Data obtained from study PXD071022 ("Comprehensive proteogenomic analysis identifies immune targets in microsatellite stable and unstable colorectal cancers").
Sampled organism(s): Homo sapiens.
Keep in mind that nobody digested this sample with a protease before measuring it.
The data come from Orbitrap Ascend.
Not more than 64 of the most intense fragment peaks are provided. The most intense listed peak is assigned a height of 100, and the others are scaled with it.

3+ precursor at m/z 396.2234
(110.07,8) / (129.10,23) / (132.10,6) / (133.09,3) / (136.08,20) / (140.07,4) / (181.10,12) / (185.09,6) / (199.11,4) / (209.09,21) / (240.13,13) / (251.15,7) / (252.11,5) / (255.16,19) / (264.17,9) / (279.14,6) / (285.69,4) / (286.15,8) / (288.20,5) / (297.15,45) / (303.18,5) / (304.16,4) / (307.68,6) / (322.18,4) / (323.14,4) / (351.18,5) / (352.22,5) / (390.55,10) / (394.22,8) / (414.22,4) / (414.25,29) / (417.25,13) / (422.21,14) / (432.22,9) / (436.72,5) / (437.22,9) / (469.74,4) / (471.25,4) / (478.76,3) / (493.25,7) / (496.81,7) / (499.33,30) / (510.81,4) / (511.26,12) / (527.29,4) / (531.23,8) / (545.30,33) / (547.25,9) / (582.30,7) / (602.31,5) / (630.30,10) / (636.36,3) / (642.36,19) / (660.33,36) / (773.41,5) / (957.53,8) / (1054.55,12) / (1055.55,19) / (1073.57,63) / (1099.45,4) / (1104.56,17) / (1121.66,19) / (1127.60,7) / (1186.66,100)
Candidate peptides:
- REKIDQERL (near certain, 99%)
Calculated mass: 1185.6466 Da
Mass error: +1.5 ppm
Share of listed intensity explained: 38%
Bond coverage: 7 of 8
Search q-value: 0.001
Species: Homo sapiens
Neutral mass: 1185.648 Da
Order taken from the database: R1-E2
Explained peaks: 132.10 is y1; 255.16 is b4-H2O++; 264.17 is b4++; 286.15 is b2; 288.20 is y2; 390.55 is p-NH3+++; 414.25 is b3; 417.25 is y3; 527.29 is y4-H2O; 545.30 is y4; 642.36 is b5; 660.33 is y5; 773.41 is y6; 1055.55 is b8; 1186.66 is p